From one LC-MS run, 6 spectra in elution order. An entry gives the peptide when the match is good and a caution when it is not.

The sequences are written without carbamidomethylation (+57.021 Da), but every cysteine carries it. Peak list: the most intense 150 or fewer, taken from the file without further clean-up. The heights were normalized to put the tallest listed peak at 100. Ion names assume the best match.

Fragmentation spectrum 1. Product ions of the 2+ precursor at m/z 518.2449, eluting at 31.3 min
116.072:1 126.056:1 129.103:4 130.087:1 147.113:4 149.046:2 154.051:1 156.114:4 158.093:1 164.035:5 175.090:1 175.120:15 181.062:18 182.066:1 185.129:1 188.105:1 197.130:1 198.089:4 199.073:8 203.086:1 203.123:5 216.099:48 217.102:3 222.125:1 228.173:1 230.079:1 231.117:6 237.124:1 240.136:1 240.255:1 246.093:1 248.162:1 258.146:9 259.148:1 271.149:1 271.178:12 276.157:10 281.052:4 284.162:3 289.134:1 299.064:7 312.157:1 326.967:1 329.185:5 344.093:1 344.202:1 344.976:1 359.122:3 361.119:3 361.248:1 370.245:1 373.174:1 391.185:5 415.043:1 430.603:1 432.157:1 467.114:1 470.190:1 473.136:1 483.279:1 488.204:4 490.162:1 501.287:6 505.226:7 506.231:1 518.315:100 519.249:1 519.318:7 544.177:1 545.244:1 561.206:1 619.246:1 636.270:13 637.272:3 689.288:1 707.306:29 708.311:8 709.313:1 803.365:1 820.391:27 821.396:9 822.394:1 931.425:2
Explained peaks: y1 147.113 | y2 276.157 | y3 391.185 | y4 505.226 | y5 636.270 | y6 707.306 | y7 820.391 | b2 216.099 | b3 329.185 | y1-H2O 129.103 | y1-NH3 130.087 | y2-H2O 258.146 | y3-H2O 373.174 | y4-NH3 488.204 | y5-NH3 619.246 | y7-NH3 803.365 | y8-NH3 931.425 | b2-H2O 198.089 | b2-NH3 199.073 | b3-NH3 312.157 | a2 188.105 | int AM-CO 175.090 | int IA 185.129 | int AM 203.086 | int ND 230.079 | int MN 246.093 | int NDE 359.122 | int MND 361.119 | int AMND 432.157 | int MNDE 490.162 | b2 13C 217.102 | y2-H2O 13C 259.148 | y4 13C 506.231 | y5 13C 637.272 | y6 13C 708.311 | y6 13C2 709.313 | y7 13C 821.396 | y7 13C2 822.394
Best hit: SQIAMNDEK
Probability correct: 99%
Not ruled out: n/a
Cleavages seen: 7 of 8; Measured neutral mass: 1034.475 Da

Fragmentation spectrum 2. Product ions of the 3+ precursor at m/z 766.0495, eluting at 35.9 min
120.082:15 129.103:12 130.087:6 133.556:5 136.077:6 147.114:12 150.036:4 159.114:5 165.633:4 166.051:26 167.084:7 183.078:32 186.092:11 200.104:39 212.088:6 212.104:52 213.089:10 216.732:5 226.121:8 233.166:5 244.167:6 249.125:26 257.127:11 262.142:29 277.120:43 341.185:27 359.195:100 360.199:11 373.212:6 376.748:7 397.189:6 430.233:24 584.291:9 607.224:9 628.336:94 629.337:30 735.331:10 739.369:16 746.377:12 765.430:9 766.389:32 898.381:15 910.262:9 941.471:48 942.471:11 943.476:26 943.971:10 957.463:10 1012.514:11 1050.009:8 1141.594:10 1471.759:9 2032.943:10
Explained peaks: y1 147.114 | y2 262.142 | y3 359.195 | y4 430.233 | y6 628.336 | y9 941.471 | y10 1012.514 | y18++ 943.476 | b2 200.104 | y1-H2O 129.103 | y1-NH3 130.087 | y3-H2O 341.185 | y7-NH3 739.369 | b2-NH3 183.078 | int PN 212.104 | int PD 213.089 | int QP 226.121 | int QQ 257.127 | int PDKYLE 746.377 | Y immonium 136.077 | y3 13C 360.199 | y6 13C 629.337 | y9 13C 942.471 | y18++ 13C 943.971
Best hit: AQPNPDKYLEGAAGQQPTAPDK
Probability correct: 90%
Not ruled out: n/a
Cleavages seen: 9 of 21; Measured neutral mass: 2295.127 Da

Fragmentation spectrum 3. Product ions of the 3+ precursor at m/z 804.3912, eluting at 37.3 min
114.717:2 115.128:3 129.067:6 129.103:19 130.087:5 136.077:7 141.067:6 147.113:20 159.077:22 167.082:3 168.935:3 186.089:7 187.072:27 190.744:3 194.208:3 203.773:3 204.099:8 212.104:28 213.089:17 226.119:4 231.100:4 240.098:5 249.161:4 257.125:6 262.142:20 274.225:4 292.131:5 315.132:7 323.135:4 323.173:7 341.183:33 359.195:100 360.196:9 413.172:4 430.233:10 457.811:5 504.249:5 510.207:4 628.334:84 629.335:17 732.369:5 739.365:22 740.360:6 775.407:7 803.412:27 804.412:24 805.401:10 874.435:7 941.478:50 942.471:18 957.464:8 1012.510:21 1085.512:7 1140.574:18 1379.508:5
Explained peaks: y1 147.113 | y2 262.142 | y3 359.195 | y4 430.233 | y6 628.334 | y9 941.478 | y10 1012.510 | y12 1140.574 | b2 187.072 | b3 315.132 | y1-H2O 129.103 | y1-NH3 130.087 | y3-H2O 341.183 | y7-NH3 739.365 | a2 159.077 | int GA 129.067 | int GQ 186.089 | int PN 212.104 | int PD 213.089 | int QP 226.119 | int QQ 257.125 | int PDKY 504.249 | Y immonium 136.077 | y3 13C 360.196 | y6 13C 629.335
Best hit: DAQPNPDKYLEGAAGQQPTAPDK
Probability correct: 90%
Not ruled out: n/a
Cleavages seen: 10 of 22; Measured neutral mass: 2410.152 Da

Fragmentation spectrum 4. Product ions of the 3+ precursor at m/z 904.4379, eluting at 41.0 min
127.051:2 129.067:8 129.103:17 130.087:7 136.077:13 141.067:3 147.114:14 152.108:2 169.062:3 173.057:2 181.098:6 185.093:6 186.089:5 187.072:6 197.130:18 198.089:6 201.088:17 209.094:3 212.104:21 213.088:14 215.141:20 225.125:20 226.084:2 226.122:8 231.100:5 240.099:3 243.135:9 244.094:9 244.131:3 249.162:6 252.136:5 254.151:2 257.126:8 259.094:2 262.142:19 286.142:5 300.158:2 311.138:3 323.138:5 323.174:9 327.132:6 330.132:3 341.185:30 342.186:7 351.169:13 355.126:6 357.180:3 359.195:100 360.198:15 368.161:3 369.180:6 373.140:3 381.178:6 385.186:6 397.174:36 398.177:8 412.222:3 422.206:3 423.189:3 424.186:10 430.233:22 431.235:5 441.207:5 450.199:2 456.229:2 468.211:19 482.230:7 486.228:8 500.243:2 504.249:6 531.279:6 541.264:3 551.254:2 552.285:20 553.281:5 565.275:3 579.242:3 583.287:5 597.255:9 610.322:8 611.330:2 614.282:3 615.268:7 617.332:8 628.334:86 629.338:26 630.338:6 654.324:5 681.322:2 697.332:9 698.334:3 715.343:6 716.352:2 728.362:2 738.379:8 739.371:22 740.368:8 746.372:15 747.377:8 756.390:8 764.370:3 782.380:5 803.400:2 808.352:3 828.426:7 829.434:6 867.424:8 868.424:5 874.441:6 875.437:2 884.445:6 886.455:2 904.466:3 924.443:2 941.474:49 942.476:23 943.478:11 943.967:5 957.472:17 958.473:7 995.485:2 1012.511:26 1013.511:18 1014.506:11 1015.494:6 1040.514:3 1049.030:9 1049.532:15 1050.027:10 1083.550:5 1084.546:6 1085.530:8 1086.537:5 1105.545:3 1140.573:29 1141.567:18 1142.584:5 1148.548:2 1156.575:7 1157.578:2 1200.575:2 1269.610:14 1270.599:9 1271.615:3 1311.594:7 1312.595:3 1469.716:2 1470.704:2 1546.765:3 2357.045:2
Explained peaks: y1 147.114 | y2 262.142 | y3 359.195 | y4 430.233 | y5 531.279 | y6 628.334 | y7 756.390 | y8 884.445 | y9 941.474 | y10 1012.511 | y11 1083.550 | y12 1140.573 | y13 1269.610 | y20++ 1049.030 | b2 243.135 | b3 300.158 | b5 486.228 | b6 615.268 | y1-H2O 129.103 | y1-NH3 130.087 | y2-H2O 244.131 | y3-H2O 341.185 | y4-H2O 412.222 | y6-H2O 610.322 | y7-H2O 738.379 | y7-NH3 739.371 | y8-NH3 867.424 | y9-NH3 924.443 | y10-NH3 995.485 | y16-H2O++ 828.426 | y20-NH3++ 1040.514 | b2-H2O 225.125 | b4-H2O 397.174 | b5-H2O 468.211 | b6-H2O 597.255 | b8-H2O 808.352 | b12-H2O 1311.594 | a2 215.141 | int GA 129.067 | int GD 173.057 | int PD-CO 185.093 | int GQ 186.089 | int DA 187.072 | int AQ(+0.98) 201.088 | int PN 212.104 | int PD 213.088 | int QP 226.122 | int GDA 244.094 | int QQ 257.126 | int LGD 286.142 | int NPD 327.132 | int LGDA 357.180 | int GDAQ(+0.98) 373.140 | int AGQQ 385.186 | int PNPD 424.186 | int PTAPD 482.230 | int PDKY 504.249 | int PNPDK 552.285 | int PDKYL 617.332 | int PNPDKY 715.343 | int PDKYLE 746.372 | Y immonium 136.077 | y3-H2O 13C 342.186 | y3 13C 360.198 | b4-H2O 13C 398.177 | y4 13C 431.235 | y6-H2O 13C 611.330 | y6 13C 629.338 | y6 13C2 630.338 | int PNPDKY 13C 716.352 | y7-NH3 13C 740.368 | int PDKYLE 13C 747.377 | y8-NH3 13C 868.424 | y9 13C 942.476 | y9 13C2 943.478 | y10 13C 1013.511 | y10 13C2 1014.506 | y20++ 13C 1049.532 | y20++ 13C2 1050.027 | y11 13C 1084.546 | y12 13C 1141.567 | b12-H2O 13C 1312.595
Best hit: ELGDAQ(+0.98)PNPDKYLEGAAGQQPTAPDK
Probability correct: 65%
Not ruled out: ELGDAQPN(+0.98)PDKYLEGAAGQQPTAPDK (prob. 30%)
Measured neutral mass: 2710.292 Da

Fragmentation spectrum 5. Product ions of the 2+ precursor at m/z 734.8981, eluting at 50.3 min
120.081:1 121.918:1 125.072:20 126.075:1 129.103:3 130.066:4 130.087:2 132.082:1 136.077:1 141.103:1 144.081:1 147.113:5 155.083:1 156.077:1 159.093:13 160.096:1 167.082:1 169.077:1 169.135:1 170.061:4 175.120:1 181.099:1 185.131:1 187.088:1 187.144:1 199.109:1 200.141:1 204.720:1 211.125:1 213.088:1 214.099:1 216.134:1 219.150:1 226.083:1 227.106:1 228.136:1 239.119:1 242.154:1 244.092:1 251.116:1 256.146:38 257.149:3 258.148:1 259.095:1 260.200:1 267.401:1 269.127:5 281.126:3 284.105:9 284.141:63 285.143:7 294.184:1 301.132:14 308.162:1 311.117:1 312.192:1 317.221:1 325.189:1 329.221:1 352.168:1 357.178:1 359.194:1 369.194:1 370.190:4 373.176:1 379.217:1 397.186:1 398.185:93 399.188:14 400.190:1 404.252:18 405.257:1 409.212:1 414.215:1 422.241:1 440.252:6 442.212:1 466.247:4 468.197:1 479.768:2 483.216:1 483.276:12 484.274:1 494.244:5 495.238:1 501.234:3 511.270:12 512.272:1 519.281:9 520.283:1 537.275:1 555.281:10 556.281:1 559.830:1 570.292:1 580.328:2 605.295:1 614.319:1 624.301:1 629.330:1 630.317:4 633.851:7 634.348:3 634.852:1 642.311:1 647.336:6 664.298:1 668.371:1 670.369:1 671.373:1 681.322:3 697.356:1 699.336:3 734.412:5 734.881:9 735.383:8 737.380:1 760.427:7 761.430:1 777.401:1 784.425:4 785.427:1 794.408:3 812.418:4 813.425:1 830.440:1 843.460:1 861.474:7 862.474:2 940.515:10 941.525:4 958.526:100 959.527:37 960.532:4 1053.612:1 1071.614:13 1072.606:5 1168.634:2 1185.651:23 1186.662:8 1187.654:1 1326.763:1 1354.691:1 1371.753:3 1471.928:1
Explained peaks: y1 147.113 | y2 260.200 | y3 317.221 | y4 404.252 | y5 519.281 | y6 647.336 | y7 760.427 | y8 861.474 | y9 958.526 | y9++ 479.768 | y10 1071.614 | y11 1185.651 | y12 1371.753 | b2 284.141 | b3 398.185 | b4 511.270 | y1-H2O 129.103 | y1-NH3 130.087 | y6-H2O 629.330 | y6-NH3 630.317 | y8-H2O 843.460 | y8-H2O++ 422.241 | y9-H2O 940.515 | y10-H2O 1053.612 | y11-NH3 1168.634 | b4-NH3 494.244 | a2 256.146 | a3 370.190 | a4 483.276 | int PT-H2O 181.099 | int PT 199.109 | int NL-CO 200.141 | int NL 228.136 | int LQ 242.154 | int QD 244.092 | int SGI 258.148 | int LPT-H2O 294.184 | int WN 301.132 | int LPT 312.192 | int NLP 325.189 | int LQD 357.178 | int DSGI 373.176 | int WNL 414.215 | int PTLQ 440.252 | int PTLQD 555.281 | int PTLQDS 642.311 | W immonium 159.093 | W immonium 13C 160.096 | a2 13C 257.149 | b2 13C 285.143 | b3 13C 399.188 | b3 13C2 400.190 | y4 13C 405.257 | b4 13C 512.272 | y5 13C 520.283 | int PTLQD 13C 556.281 | y7 13C 761.430 | y8 13C 862.474 | y9-H2O 13C 941.525 | y9 13C 959.527 | y9 13C2 960.532 | y11 13C 1186.662
Best hit: PWNLPTLQDSGIK
Probability correct: 99%
Not ruled out: n/a
Cleavages seen: 12 of 12; Measured neutral mass: 1467.782 Da

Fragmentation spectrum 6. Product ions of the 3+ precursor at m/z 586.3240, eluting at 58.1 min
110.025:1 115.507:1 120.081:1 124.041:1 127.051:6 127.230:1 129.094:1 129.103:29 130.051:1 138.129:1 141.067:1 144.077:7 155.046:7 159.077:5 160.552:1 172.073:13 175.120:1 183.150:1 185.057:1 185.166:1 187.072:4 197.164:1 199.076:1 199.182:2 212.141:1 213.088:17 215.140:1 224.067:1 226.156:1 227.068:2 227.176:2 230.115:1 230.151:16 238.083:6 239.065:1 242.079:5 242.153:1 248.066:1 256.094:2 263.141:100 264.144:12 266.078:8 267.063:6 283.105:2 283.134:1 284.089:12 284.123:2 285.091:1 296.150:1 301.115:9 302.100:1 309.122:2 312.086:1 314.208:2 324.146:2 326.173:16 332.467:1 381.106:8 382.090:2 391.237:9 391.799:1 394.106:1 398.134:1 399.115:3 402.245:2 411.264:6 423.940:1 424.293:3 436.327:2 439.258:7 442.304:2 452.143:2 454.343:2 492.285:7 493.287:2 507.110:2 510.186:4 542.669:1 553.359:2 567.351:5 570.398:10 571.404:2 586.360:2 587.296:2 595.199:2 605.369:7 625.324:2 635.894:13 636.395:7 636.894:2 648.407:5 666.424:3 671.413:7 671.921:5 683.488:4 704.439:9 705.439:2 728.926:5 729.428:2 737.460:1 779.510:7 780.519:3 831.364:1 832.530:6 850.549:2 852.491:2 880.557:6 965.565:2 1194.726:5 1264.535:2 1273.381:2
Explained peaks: y2 263.141 | y3 391.237 | y4 492.285 | y5 605.369 | y6 704.439 | y7 832.530 | y11++ 635.894 | y12++ 671.413 | y13++ 728.926 | b2 172.073 | b3 301.115 | b2-NH3 155.046 | b3-H2O 283.105 | b3-NH3 284.089 | b4-H2O 398.134 | b4-NH3 399.115 | a2 144.077 | int GE-CO 159.077 | int GE 187.072 | int LL-CO 199.182 | int TK-H2O 212.141 | int PD 213.088 | int IT 215.140 | int KP 226.156 | int LL 227.176 | int TK 230.151 | int GED 302.100 | int VIT 314.208 | int PDL 326.173 | int PDLL 439.258 | int KVIT 442.304 | int LLKV 454.343 | int PDLLK 567.351 | int PDLLKV 666.424 | F immonium 120.081 | y2 13C 264.144 | b3-NH3 13C 285.091 | y4 13C 493.287 | y11++ 13C 636.395 | y11++ 13C2 636.894 | y12++ 13C 671.921 | y6 13C 705.439 | y13++ 13C 729.428
Best hit: NGEDAPDLLKVITKPF
Probability correct: 99%
Not ruled out: n/a
Cleavages seen: 10 of 15; Measured neutral mass: 1755.950 Da

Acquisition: Source species: Homo sapiens. These are HCD spectra.